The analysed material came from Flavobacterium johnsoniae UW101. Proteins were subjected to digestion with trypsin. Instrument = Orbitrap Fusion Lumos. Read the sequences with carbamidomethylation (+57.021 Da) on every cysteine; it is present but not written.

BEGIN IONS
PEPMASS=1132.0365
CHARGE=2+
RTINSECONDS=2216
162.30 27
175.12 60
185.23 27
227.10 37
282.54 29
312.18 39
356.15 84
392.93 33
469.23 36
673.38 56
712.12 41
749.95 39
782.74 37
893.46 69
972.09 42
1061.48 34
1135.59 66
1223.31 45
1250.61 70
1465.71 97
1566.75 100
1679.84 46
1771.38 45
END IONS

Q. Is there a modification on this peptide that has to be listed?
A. Nope.

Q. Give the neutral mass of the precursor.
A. The calculation (m/z − 1.00728) × 2 returns 2262.058 Da.

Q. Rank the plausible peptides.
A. NNPEELTSQDELGYTFLHR
Certainty: confident

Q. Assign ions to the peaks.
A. 1566.75 [y13], 1465.71 [y12], 356.15 [int PEE], 1250.61 [y10], 893.46 [y7], 1135.59 [y9], 175.12 [y1], 673.38 [y5], 1679.84 [y14], 312.18 [y2], 227.10 [int PE], 469.23 [int PEEL]

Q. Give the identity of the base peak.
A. The ion observed at m/z 1566.75 is y13. It represents the last 13 residues (TSQDELGYTFLHR), charge 1+.

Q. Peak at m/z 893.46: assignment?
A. m/z 893.46 is labelled y7, which refers to the last 7 residues (GYTFLHR), charge 1+.

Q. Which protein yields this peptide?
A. DUF2314 domain-containing protein (Fjoh_4681, A5FAU7), residues 184 to 202.

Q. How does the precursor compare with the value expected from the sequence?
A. With a calculated m/z of 1132.0349, the error comes to +1.4 ppm.